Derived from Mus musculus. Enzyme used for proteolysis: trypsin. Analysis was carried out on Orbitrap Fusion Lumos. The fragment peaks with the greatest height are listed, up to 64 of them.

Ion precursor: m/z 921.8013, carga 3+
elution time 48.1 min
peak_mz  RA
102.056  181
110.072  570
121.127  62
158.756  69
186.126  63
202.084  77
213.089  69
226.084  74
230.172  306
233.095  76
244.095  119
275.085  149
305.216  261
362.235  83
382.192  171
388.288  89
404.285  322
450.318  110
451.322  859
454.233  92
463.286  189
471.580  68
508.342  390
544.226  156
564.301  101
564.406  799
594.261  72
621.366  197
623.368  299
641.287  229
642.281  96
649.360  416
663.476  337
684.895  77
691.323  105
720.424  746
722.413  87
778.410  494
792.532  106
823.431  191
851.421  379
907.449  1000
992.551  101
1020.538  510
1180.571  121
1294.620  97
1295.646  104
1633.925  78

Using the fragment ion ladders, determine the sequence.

The 3+ precursor ion, m/z 921.8013, has neutral mass 2762.382 Da.

y fragments, read from the C-terminus, starting with one water and one proton (19.018):
y1 451.322: +432.304 = K(+304.21)
y2 564.406: +113.084 = L/I
y3 663.476: +99.070 = V
Subtracting the last y ion from MH+: 2099.91 = an unresolved gap

Stepping through the b ions from the N-terminus, beginning from a proton (1.007):
b1 362.235: +361.228 = G with the terminal +304.21
b2 463.286: +101.051 = T
b3 649.360: +186.074 = W
b4 778.410: +129.050 = E
b5 907.449: +129.039 = E
b6 1020.538: +113.089 = L/I
b7 1180.571: +160.033 = C(+57.02)
b8 1294.620: +114.049 = N

Between the cleavages of b 1294.620 and y 663.476, by the precursor mass: 806.30 = an unresolved gap

Partial sequence: [+304.2071]-GTWEELC[+57.0215]N<gap 806.30>VLK[+304.2071]. L = Leu or Ile.

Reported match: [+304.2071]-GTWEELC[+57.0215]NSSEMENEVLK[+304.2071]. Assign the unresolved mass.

806.30 = SSEMENE (calculated 806.275)
Calculated mass 2762.339 Da; observed 2762.382 Da.

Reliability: probable
Peak identities: {"immonium E": 102.06, "int NS": 202.08, "int EN-H2O": 226.08, "int EN": 244.10, "cleaved tag": 305.22, "b1": 362.24, "y1": 451.32, "b2": 463.29, "y2": 564.41, "a3": 621.37, "b3": 649.36, "y3": 663.48, "b4": 778.41, "b5": 907.45, "b6": 1020.54, "b7": 1180.57, "b8": 1294.62}